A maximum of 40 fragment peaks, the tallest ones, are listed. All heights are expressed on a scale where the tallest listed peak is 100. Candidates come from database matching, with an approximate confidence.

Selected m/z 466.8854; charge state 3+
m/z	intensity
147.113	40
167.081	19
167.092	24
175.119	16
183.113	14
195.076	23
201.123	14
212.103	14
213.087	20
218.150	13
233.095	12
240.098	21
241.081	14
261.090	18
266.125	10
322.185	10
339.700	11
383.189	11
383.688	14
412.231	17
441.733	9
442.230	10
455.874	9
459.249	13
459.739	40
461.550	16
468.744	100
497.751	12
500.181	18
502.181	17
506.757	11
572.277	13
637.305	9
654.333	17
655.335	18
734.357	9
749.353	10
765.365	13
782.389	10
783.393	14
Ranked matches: {"QEMEVQNQH(+57.02)AK": 0.90}
Formula: C56H91N19O21S | Theoretical neutral mass: 1397.6358 Da | Mass error: -1.0 ppm | Bonds covered: 5 of 10 | Protein's organism: Homo sapiens | Neutral mass: 1397.634 Da | Order taken from the database: Q1-V5, N7-Q8
Annotated peaks: 147.11 is y1+, 218.15 is y2+, 412.23 is y3+, 654.33 is y5+, 782.39 is y6+, 201.12 is y2-NH3+, 637.31 is y5-NH3+, 765.37 is y6-NH3+, 383.19 is y6-NH3++, 240.10 is b2-H2O+, 241.08 is b2-NH3+, 500.18 is b4-H2O+

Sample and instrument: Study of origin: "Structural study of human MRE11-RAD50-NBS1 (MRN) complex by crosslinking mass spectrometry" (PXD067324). The biological source of the sample is Homo sapiens. Recorded for this sample: material: purified recombinant MRN complex with ATM and DNA; strain: Expi293F (expression host); treatment: BS3 crosslinking with 80 bp dsDNA, ATP and ATM; extract: in-gel trypsin digest. Digestion enzyme: trypsin. Acquisition instrument: Orbitrap Exploris 480. Note that fragments of known charge are reported as if singly charged.